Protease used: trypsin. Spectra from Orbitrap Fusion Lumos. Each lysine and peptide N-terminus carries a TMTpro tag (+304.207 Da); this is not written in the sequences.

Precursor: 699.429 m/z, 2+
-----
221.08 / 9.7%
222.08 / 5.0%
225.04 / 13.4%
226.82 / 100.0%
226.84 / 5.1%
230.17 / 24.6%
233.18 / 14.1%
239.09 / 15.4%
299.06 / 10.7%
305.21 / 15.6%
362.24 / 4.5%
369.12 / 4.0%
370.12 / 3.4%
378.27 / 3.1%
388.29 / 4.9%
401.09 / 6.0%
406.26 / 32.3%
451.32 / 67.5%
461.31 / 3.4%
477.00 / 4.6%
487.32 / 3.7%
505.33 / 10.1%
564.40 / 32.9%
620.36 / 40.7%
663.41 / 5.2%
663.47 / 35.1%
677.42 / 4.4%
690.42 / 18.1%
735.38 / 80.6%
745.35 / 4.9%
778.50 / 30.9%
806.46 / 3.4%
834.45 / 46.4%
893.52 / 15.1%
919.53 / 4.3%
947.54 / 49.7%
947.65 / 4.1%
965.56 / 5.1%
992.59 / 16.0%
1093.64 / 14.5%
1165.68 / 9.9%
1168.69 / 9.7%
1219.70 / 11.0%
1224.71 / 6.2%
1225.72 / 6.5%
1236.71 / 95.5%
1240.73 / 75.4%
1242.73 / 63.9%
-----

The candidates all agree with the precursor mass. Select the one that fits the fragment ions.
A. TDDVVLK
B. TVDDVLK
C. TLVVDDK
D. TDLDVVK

Choice B, TVDDVLK. Matches (b and y ions) = 8 for A, 12 for B, 4 for C and 4 for D.

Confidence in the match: confident
Fragment annotation: 305.21 = cleaved tag | 378.27 = a1 | 406.26 = b1 | 451.32 = y1 | 487.32 = b2-H2O | 505.33 = b2 | 564.40 = y2 | 620.36 = b3 | 663.47 = y3 | 690.42 = p-H2O++ | 735.38 = b4 | 778.50 = y4 | 806.46 = a5 | 834.45 = b5 | 893.52 = y5 | 947.54 = b6 | 992.59 = y6